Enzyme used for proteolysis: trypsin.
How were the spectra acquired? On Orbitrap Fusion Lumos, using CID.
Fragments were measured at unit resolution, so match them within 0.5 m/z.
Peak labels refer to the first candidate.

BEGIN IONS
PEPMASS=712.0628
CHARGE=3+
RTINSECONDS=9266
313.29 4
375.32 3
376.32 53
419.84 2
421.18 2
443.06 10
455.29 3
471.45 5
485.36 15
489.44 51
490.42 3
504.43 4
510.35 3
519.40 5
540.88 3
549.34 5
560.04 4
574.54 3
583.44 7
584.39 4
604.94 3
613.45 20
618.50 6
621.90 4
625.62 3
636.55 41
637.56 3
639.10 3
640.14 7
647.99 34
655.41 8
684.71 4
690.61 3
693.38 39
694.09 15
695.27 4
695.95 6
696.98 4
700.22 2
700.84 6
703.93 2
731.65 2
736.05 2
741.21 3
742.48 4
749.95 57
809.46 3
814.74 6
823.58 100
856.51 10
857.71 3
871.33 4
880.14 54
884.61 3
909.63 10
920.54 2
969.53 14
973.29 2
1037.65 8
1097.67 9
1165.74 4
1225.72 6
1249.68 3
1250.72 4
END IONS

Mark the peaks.
375.32 is y(4)++; 376.32 is y(1); 471.45 is y(2)-H2O; 485.36 is a(3) or b(8)++; 489.44 is y(2); 490.42 is y(2) isotope; 519.40 is y(6)++; 549.34 is b(9)++; 583.44 is y(7)++; 613.45 is b(10)++; 618.50 is y(3)-H2O; 636.55 is y(3); 637.56 is y(3) isotope; 640.14 is y(8)++; 655.41 is b(5); 693.38 is b(11)++; 742.48 is b(6); 749.95 is b(12)++; 823.58 is b(13)++; 856.51 is b(7); 857.71 is b(7) isotope; 880.14 is b(14)++; 909.63 is y(5); 969.53 is b(8); 1037.65 is y(6); 1097.67 is b(9); 1165.74 is y(7); 1225.72 is b(10)

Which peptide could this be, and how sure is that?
{"[+229.1629]-GPEAASNIQQC[+57.0215]LFLK[+229.1629]": "almost certain, 99%"}

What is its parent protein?
E3 ubiquitin-protein ligase TRIM32 (TRIM32, Q13049), residues 345 to 359.

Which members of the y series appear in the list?
y1, y2, y3, y4, y5, y6, y7 and y8.

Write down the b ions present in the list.
b5, b6, b7, b8, b9, b10, b11, b12, b13 and b14.

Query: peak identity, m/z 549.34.
Ion: b(9)++. m/z: 549.34. Corresponds to the first 9 residues (GPEAASNIQ), charge 2+.